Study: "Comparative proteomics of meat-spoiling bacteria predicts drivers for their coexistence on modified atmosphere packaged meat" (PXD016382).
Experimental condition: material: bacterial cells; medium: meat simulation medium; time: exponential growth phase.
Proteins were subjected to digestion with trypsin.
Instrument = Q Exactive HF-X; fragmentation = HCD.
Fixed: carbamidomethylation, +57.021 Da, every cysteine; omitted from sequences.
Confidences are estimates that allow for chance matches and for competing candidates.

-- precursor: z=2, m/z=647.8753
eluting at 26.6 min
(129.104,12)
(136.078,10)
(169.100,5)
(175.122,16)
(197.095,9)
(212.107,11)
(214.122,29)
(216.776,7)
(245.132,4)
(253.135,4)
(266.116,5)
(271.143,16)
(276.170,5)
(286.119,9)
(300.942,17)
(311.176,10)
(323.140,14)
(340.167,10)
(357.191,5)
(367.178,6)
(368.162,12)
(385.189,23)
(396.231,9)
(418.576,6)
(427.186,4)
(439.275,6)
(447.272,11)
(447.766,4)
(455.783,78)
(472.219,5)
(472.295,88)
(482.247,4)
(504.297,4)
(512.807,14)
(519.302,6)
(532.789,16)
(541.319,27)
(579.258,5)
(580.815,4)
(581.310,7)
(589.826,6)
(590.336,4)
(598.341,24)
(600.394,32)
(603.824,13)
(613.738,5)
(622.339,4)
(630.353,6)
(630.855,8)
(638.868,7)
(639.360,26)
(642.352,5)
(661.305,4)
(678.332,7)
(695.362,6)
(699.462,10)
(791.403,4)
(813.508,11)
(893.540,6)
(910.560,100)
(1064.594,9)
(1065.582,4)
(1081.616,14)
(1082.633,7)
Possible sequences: {"VNGNPNVKPVTR": 0.99}
Modified residues: none
Chemical formula: C55H95N19O17
Monoisotopic mass: 1293.7153 Da
Share of listed intensity explained: 74%
Backbone bonds with an ion: 10 of 11
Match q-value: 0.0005
From protein: Catabolite control protein A (ccpA, A0A1D2KYW2)
Species: Brochothrix thermosphacta
Measured neutral mass: 1293.736 Da
Cleavage: one end was not made by the enzyme
Order not shown by the fragments: P9-V10
Peak labels: 175.122 = y1, 197.095 = b2-NH3, 212.107 = int(NP), 214.122 = b2, 253.135 = b3-H2O, 271.143 = b3, 276.170 = y2, 286.119 = int(NGN), 311.176 = int(PNV), 357.191 = a4, 367.178 = b4-H2O, 368.162 = b4-NH3, 385.189 = b4, 439.275 = int(PNVK), 447.272 = y8-NH3^2+, 455.783 = y8^2+, 472.295 = y4, 482.247 = b5, 504.297 = y9-NH3^2+, 512.807 = y9^2+, 541.319 = y10^2+, 579.258 = b6-NH3, 589.826 = y11-NH3^2+, 598.341 = y11^2+, 600.394 = y5, 638.868 = precursor-H2O^2+, 639.360 = precursor-NH3^2+, 678.332 = b7-NH3, 695.362 = b7, 699.462 = y6, 813.508 = y7, 893.540 = y8-NH3, 910.560 = y8, 1064.594 = y10-NH3